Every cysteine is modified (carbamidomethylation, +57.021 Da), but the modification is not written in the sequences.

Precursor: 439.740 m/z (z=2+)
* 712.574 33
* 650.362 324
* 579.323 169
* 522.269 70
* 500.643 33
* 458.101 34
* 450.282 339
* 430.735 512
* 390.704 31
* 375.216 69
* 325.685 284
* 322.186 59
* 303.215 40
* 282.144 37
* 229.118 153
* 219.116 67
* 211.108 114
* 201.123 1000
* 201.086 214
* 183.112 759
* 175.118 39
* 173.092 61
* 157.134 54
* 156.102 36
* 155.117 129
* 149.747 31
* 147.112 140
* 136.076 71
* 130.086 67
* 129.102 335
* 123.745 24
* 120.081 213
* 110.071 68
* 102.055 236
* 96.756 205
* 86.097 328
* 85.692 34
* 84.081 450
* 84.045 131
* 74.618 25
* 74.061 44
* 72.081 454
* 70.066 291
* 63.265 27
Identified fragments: a2+ = 201.123 | parent-H2O++ = 430.735 | immonium V = 72.081 | immonium K-NH3 = 84.081 | y3+ = 450.282 | y1-H2O+ = 129.102 | y5+ = 650.362 | y5++ = 325.685 | a1+ = 102.055 | internal-AE = 201.086 | immonium F = 120.081 | y4+ = 579.323 | b2+ = 229.118 | y1+ = 147.112 | immonium E-H2O = 84.045 | b2-H2O+ = 211.108 | y6++ = 375.216 | y1-NH3+ = 130.086 | internal-AE-CO = 173.092 | y2+ = 303.215 | b3-H2O+ = 282.144
Best hit: EVAEFRK
Est. probability: 0.99
Modified residues: none | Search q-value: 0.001 | Protein: Citrate synthase (TRIADDRAFT_54073, B3RR13) | Residues the ladder does not order: none

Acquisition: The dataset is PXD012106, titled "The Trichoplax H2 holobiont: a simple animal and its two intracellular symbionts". Organism(s): Trichoplax sp. H2. Sample conditions: material: whole animals. Peptides were generated by digestion with trypsin. The mass spectrometer used was Q Exactive, with HCD as the fragmentation method.